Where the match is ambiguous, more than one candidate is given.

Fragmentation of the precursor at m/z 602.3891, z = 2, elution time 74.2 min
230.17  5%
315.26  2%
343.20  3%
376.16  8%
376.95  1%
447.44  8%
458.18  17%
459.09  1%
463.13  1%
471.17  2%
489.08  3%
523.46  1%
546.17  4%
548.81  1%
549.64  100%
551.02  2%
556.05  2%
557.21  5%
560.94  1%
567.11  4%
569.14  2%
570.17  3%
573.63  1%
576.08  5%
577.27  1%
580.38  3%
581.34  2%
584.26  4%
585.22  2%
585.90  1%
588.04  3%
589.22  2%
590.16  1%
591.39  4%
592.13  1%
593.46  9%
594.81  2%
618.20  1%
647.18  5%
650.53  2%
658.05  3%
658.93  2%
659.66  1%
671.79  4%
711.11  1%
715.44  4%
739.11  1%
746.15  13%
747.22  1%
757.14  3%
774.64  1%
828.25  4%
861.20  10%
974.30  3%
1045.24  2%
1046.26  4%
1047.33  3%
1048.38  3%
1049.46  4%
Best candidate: (tmt)-IDVTVAK(tmt)
Probability: 0.99
Modifications: a TMT 6/10/11-plex tag on the N-terminus and a TMT 6/10/11-plex tag on K7; Elemental formula: C49[13C]8H100N10[15N]2O15; Calculated mass: 1202.7640 Da; Precursor mass error: -0.3 ppm; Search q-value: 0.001; Protein: RNA-binding protein 28 (Rbm28, Q8CGC6); Taxon: Mus musculus; Stretches of unproven order: none
Identified fragments:
- y1, 376.16
- y3, 546.17
- y4, 647.18
- y5, 746.15
- y6, 861.20
- b1, 343.20
- b2, 458.18
- b3, 557.21
- b4, 658.05
- b5, 757.14
- b6, 828.25
- precursor-H2O 2+, 593.46
- b2 isotope, 459.09
- y5 isotope, 747.22

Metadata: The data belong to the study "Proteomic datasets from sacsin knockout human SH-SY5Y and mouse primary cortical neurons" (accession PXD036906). Taxonomy: Mus musculus. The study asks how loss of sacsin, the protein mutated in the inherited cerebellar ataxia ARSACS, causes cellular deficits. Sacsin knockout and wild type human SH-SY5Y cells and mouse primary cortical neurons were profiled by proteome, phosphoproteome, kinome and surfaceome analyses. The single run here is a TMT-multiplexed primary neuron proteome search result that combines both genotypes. For digestion, trypsin was used. These are CID spectra. Expect fragment mass errors of up to 0.5 m/z.